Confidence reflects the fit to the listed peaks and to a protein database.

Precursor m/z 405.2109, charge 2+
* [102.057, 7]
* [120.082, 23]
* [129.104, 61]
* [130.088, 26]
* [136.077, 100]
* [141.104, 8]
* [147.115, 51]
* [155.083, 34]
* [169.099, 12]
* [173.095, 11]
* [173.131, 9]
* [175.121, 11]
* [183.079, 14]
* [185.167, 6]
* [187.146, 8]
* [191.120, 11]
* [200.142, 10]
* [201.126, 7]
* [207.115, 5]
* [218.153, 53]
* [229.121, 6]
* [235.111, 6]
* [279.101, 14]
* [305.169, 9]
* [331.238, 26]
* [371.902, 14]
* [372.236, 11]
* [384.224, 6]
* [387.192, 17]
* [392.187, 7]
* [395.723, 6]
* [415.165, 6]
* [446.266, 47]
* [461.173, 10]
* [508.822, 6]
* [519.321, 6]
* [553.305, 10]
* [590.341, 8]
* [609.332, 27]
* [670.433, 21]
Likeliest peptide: EAYDLAK, probability 99%
Modifications: none | Cleavages seen: 5 of 6 | Observed mass: 808.407 Da
Fragment assignments:
* [102.057, 7] = a1
* [120.082, 23] = unassigned
* [129.104, 61] = y1-18
* [130.088, 26] = y1-17
* [136.077, 100] = imm Y
* [141.104, 8] = unassigned
* [147.115, 51] = y1
* [155.083, 34] = unassigned
* [169.099, 12] = unassigned
* [173.095, 11] = a2
* [173.131, 9] = unassigned
* [175.121, 11] = unassigned
* [183.079, 14] = b2-18
* [185.167, 6] = unassigned
* [187.146, 8] = unassigned
* [191.120, 11] = unassigned
* [200.142, 10] = y2-18
* [201.126, 7] = y2-17
* [207.115, 5] = AY-28 internal
* [218.153, 53] = y2
* [229.121, 6] = DL internal
* [235.111, 6] = AY internal
* [279.101, 14] = YD internal
* [305.169, 9] = y5^2
* [331.238, 26] = y3
* [371.902, 14] = unassigned
* [372.236, 11] = unassigned
* [384.224, 6] = unassigned
* [387.192, 17] = unassigned
* [392.187, 7] = YDL internal
* [395.723, 6] = unassigned
* [415.165, 6] = unassigned
* [446.266, 47] = y4
* [461.173, 10] = b4-18
* [508.822, 6] = unassigned
* [519.321, 6] = unassigned
* [553.305, 10] = unassigned
* [590.341, 8] = unassigned
* [609.332, 27] = y5
* [670.433, 21] = unassigned

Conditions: Experimental condition: material: bacterial cells; medium: meat simulation medium; time: exponential growth phase. The sample was digested using trypsin. Instrument used: Q Exactive HF-X. Fragmentation used: HCD.